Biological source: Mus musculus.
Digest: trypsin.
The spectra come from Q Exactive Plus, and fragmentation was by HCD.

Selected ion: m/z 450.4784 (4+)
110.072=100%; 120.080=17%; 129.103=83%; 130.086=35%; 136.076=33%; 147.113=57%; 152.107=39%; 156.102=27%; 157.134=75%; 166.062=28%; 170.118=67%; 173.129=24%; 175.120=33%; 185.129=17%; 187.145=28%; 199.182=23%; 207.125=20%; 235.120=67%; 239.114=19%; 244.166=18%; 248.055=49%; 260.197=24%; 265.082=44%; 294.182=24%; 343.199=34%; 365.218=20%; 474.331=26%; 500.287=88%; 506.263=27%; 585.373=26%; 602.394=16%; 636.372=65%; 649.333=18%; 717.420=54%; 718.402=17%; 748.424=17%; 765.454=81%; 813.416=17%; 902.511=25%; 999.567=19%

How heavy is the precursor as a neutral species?
It comes to 1797.884 Da, via (m/z − 1.00728) × 4.

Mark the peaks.
y1+: 147.113
y2+: 260.197
y3+: 474.331
y4+: 602.394
y5+: 765.454
y6+: 902.511
y7+: 999.567
y7++: 500.287
y1-H2O+: 129.103
y1-NH3+: 130.086
y5-NH3+: 748.424
int YQK(+86.04): 506.263
Imm-H: 110.072
Imm-Y: 136.076

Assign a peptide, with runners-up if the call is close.
NTHC(+57.02)SSLPHYQK(+86.04)LK (confidence 90%)

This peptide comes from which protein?
Matrin-3 (Matr3, Q8K310), residues 817 to 830.

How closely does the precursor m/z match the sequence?
Error +0.7 ppm vs. calculated m/z 450.4781.

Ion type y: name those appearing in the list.
y1, y2, y3, y4, y5, y6 and y7.